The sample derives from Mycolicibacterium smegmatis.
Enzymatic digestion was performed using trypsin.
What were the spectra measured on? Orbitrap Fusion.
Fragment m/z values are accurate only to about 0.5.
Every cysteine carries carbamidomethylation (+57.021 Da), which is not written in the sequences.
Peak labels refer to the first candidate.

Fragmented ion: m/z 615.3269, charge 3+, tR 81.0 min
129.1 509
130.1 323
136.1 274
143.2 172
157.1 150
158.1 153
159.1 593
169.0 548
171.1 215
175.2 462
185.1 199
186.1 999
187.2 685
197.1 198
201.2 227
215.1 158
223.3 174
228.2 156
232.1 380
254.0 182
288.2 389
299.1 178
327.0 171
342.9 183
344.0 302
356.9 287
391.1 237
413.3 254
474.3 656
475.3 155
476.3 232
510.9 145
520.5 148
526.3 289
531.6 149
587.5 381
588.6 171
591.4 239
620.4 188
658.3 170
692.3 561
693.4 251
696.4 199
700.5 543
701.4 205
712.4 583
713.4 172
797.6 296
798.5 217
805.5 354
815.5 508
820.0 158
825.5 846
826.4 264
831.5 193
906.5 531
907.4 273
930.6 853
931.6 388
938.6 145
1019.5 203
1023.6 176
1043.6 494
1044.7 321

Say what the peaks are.
m/z 129.1: a1
m/z 143.2: b2++
m/z 157.1: y1-H2O
m/z 158.1: y1-NH3
m/z 159.1: W immonium
m/z 175.2: y1
m/z 215.1: y2-NH3
m/z 232.1: y2
m/z 356.9: b5++
m/z 413.3: b3
m/z 476.3: y4
m/z 520.5: b8++
m/z 526.3: b4
m/z 591.4: y5
m/z 692.3: y6
m/z 693.4: y6 M+1
m/z 712.4: b5
m/z 713.4: b5 M+1
m/z 805.5: y7
m/z 825.5: b6
m/z 826.4: b6 M+1
m/z 906.5: y8
m/z 907.4: y8 M+1
m/z 938.6: b7
m/z 1019.5: y9

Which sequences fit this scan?
RQQLWLITLTDEDGR
How sure: 0.99

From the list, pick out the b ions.
b2, b3, b4, b5, b6, b7 and b8.

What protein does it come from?
Thioesterase superfamily protein (MSMEI_3543, I7GA35), residues 105 to 119 (shared; other genes: 1).

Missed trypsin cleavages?
1 skipped, after R1.